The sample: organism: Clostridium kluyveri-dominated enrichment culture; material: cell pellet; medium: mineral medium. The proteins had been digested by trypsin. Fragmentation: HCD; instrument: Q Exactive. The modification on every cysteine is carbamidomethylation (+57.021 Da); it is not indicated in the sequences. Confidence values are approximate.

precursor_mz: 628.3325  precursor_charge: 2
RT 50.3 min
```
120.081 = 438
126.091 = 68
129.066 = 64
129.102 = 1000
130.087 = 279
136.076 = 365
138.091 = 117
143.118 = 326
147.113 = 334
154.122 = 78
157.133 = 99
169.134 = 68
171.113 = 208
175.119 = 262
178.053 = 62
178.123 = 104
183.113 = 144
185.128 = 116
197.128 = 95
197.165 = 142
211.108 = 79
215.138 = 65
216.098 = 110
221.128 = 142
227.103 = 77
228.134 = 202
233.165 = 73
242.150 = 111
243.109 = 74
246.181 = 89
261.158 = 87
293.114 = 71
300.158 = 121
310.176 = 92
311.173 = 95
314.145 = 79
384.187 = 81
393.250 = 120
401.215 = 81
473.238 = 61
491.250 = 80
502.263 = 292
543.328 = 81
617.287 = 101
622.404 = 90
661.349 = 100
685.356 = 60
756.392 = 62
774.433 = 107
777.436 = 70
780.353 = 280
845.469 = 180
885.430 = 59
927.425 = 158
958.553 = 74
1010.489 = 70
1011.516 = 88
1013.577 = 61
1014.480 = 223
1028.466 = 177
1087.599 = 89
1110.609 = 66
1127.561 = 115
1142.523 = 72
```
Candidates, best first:
1. KIEEAYEFVK: 99%
Calculated monoisotopic mass: 1254.6496 Da | Precursor error: +0.7 ppm | Explained intensity: 36% | Observed mass: 1254.650 Da | Order not fixed by the main ion series: Y6-E7
Marked peaks: [(120.081, "Imm-F"), (129.102, "y1-H2O"), (130.087, "y1-NH3"), (136.076, "Imm-Y"), (147.113, "y1"), (246.181, "y2"), (393.250, "y3"), (685.356, "y5"), (756.392, "y6"), (885.430, "y7"), (1010.489, "b8"), (1014.480, "y8"), (1127.561, "y9")]